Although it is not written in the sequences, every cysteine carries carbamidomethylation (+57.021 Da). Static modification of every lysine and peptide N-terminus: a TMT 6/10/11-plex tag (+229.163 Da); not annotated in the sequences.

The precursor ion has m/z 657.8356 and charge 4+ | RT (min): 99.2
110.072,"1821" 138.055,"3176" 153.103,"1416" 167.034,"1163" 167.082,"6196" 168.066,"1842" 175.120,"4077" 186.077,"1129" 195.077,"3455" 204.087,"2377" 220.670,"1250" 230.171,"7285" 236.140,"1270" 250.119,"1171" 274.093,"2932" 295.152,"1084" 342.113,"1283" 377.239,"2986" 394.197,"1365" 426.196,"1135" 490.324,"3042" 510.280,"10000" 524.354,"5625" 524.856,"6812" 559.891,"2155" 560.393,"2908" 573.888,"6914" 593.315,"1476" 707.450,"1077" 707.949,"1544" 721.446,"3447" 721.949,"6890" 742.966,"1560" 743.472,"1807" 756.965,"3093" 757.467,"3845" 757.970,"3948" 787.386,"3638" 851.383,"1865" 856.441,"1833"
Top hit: FILSKVPS[Phospho]EAPS[Phospho]PM[Oxidation]PTHR
How sure: 90%
Mods: phosphorylation on S8, phosphorylation on S12 and oxidation on M14
Molecular formula: C106[13C]8H186N26[15N]2O36P2S
Error: +5.4 ppm
Precursor neutral mass: 2627.313 Da
Order not fixed by the main ion series: L3-K5, P7-M14, P15-H17
Marked peaks: y1 at 175.120; y4 at 510.280; b1 at 377.239; b2 at 490.324; b5²⁺ at 524.354; b6²⁺ at 573.888; y2-NH3 at 295.152; y5-CH4SO at 593.315; b9-H3PO4²⁺ at 721.446; b10-H3PO4²⁺ at 756.965; Imm-H at 110.072; intact tag at 230.171; b5²⁺+i at 524.856; b10-H3PO4²⁺+i at 757.467; b10-H3PO4²⁺+2i at 757.970

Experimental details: Sample source (organism): Mus musculus. Conditions of this sample: method: TMT labelled, phosphopeptide enrichment, LC-MS/MS. Digestion: trypsin. Fragmentation was carried out by HCD.